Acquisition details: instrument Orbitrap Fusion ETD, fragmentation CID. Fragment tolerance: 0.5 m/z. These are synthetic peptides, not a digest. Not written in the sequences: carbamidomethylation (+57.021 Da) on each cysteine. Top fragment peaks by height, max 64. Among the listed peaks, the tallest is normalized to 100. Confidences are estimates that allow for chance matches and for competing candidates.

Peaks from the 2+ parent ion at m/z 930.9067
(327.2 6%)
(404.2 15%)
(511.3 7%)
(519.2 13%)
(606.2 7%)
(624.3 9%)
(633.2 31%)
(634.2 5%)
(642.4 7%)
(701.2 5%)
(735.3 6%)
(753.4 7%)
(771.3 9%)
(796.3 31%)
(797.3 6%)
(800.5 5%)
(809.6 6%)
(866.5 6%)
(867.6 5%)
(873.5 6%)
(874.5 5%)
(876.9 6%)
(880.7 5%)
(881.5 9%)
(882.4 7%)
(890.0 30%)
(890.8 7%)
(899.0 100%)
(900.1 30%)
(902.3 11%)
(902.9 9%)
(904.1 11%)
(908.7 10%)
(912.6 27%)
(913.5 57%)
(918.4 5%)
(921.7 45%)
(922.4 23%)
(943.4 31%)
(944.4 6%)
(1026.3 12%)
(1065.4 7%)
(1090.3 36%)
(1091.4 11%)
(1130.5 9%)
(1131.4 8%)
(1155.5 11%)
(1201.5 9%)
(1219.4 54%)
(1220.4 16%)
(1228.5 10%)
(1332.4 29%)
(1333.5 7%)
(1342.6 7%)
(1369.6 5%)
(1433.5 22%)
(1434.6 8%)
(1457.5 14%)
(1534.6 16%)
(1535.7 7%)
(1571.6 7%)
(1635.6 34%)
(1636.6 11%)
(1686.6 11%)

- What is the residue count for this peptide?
  It contains 15 residues.

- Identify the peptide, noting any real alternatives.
  PQTTTLEM[+15.9949]FYNDNDR
Conf.: confident
Other candidates: none in contention

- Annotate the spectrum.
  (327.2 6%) b3
(404.2 15%) y3
(511.3 7%) b5-H2O
(519.2 13%) y4
(606.2 7%) unassigned
(624.3 9%) b6-H2O
(633.2 31%) y5
(634.2 5%) y5 M+1
(642.4 7%) b6
(701.2 5%) unassigned
(735.3 6%) unassigned
(753.4 7%) b7-H2O
(771.3 9%) b7
(796.3 31%) y6
(797.3 6%) y6 M+1
(800.5 5%) unassigned
(809.6 6%) unassigned
(866.5 6%) unassigned
(867.6 5%) unassigned
(873.5 6%) y14-H2O^2
(874.5 5%) unassigned
(876.9 6%) unassigned
(880.7 5%) unassigned
(881.5 9%) unassigned
(882.4 7%) unassigned
(890.0 30%) unassigned
(890.8 7%) unassigned
(899.0 100%) unassigned
(900.1 30%) unassigned
(902.3 11%) unassigned
(902.9 9%) unassigned
(904.1 11%) unassigned
(908.7 10%) unassigned
(912.6 27%) unassigned
(913.5 57%) unassigned
(918.4 5%) b8
(921.7 45%) p-H2O^2
(922.4 23%) unassigned
(943.4 31%) y7
(944.4 6%) y7 M+1
(1026.3 12%) unassigned
(1065.4 7%) b9
(1090.3 36%) y8
(1091.4 11%) y8 M+1
(1130.5 9%) unassigned
(1131.4 8%) unassigned
(1155.5 11%) unassigned
(1201.5 9%) y9-H2O
(1219.4 54%) y9
(1220.4 16%) y9 M+1
(1228.5 10%) b10
(1332.4 29%) y10
(1333.5 7%) y10 M+1
(1342.6 7%) b11
(1369.6 5%) unassigned
(1433.5 22%) y11
(1434.6 8%) y11 M+1
(1457.5 14%) b12
(1534.6 16%) y12
(1535.7 7%) y12 M+1
(1571.6 7%) b13
(1635.6 34%) y13
(1636.6 11%) y13 M+1
(1686.6 11%) b14